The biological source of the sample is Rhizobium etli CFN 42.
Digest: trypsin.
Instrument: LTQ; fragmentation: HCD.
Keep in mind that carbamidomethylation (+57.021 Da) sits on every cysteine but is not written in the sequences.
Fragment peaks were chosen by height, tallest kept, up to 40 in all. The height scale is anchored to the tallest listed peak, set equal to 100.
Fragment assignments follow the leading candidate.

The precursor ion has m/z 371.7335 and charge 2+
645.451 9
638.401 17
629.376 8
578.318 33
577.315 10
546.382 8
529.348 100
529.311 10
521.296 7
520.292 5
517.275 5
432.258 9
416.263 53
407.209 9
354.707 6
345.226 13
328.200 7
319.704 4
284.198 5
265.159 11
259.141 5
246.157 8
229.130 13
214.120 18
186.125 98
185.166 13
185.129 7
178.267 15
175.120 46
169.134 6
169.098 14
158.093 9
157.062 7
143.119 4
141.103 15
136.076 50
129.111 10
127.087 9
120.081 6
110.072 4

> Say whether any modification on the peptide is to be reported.
No, none.

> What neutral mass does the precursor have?
That works out to 741.452 Da: (m/z − 1.00728) × 2.

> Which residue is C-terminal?
That is arginine (R).

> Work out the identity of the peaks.
175.120 = y1, 246.157 = y2, 345.226 = y3, 416.263 = y4, 529.348 = y5, 214.120 = b2, 158.093 = y1-NH3, 229.130 = y2-NH3, 328.200 = y3-NH3, 186.125 = a2, 185.129 = internal LA, 284.198 = internal VLA

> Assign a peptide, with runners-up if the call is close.
NVLAVAR (very strong, 99%)

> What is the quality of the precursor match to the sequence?
Calculation gives m/z 371.7321, hence an error of +3.7 ppm.

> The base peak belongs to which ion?
The peak at m/z 529.348 belongs to y5, i.e. the last 5 residues (LAVAR), charge 1+.

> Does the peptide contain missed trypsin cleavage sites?
None.

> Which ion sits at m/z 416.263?
At m/z 416.263 the ion is y4, which denotes the last 4 residues (AVAR), charge 1+.